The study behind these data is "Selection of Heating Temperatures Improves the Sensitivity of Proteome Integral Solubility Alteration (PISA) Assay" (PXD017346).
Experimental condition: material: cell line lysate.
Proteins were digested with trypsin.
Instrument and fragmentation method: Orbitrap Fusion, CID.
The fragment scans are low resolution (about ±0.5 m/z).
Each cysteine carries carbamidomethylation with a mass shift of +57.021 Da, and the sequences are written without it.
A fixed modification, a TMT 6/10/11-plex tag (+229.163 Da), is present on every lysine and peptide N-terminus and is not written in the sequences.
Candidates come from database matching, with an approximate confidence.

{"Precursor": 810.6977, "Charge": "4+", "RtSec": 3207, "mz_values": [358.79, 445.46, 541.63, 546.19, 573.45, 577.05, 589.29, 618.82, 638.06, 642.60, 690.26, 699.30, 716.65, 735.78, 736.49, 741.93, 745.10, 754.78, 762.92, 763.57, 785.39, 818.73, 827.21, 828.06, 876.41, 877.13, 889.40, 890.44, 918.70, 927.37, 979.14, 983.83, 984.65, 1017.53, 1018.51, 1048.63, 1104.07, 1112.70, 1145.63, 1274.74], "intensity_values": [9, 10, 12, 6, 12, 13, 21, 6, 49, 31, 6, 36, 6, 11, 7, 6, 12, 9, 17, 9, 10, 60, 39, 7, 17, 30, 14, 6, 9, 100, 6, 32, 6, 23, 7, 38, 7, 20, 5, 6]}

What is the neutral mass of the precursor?
3238.762 Da, from (m/z − 1.00728) × 4.

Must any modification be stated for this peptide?
The answer is no.

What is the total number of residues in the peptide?
A total of 24 residues.

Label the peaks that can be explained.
{"358.79": "y4²⁺", "445.46": "b6²⁺", "541.63": "y7²⁺", "573.45": "b8²⁺", "577.05": "y8²⁺", "589.29": "b3", "638.06": "b9²⁺", "642.60": "y9²⁺", "690.26": "b4", "699.30": "y16³⁺", "716.65": "y4", "741.93": "y17³⁺", "745.10": "b11²⁺", "762.92": "y11²⁺", "785.39": "b12-H2O²⁺", "827.21": "y12²⁺", "876.41": "y13²⁺", "889.40": "b6", "890.44": "b6+i", "927.37": "y14²⁺", "979.14": "b15²⁺", "983.83": "y15²⁺", "1017.53": "b7", "1018.51": "b7+i", "1145.63": "b8", "1274.74": "b9"}

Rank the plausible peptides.
1. EMVTQAQQEITVQQLMAHLDAIRK (very strong)

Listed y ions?
y4, y7, y8, y9, y11, y12, y13, y14, y15, y16 and y17.

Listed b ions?
b3, b4, b6, b7, b8, b9, b11 and b15.